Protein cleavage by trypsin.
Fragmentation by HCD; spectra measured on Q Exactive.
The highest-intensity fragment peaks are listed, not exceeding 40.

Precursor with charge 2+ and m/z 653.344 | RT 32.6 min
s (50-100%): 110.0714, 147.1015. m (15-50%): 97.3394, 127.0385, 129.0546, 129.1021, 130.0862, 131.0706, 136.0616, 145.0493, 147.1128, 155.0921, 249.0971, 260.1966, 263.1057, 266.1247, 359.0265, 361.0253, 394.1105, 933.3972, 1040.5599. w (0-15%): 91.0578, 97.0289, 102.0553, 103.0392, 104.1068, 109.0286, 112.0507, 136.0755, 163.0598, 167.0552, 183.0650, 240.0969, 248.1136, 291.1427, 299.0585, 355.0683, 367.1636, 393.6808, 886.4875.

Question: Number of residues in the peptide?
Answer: Number of residues: 12.

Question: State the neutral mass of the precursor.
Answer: Neutral mass: 1304.673 Da; formula: (m/z − 1.00728) × 2.

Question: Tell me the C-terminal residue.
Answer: Lysine, i.e. K.

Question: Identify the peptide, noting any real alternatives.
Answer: HQGPPDTAEIIK
Match confidence: confident, 99%

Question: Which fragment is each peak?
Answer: 147.1128 y1+ | 260.1966 y2+ | 886.4875 y8+ | 1040.5599 y10+ | 266.1247 b2+ | 367.1636 b7++ | 933.3972 b9+ | 129.1021 y1-H2O+ | 130.0862 y1-NH3+ | 248.1136 b2-H2O+ | 249.0971 b2-NH3+ | 393.6808 b8-H2O++ | 102.0553 immonium E | 110.0714 immonium H

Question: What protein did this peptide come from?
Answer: Alpha-ketoglutarate dehydrogenase subunit 4 (KGD4, A0A8D1HL38), residues 113 to 124 (not unique: other genes encoding it, 3).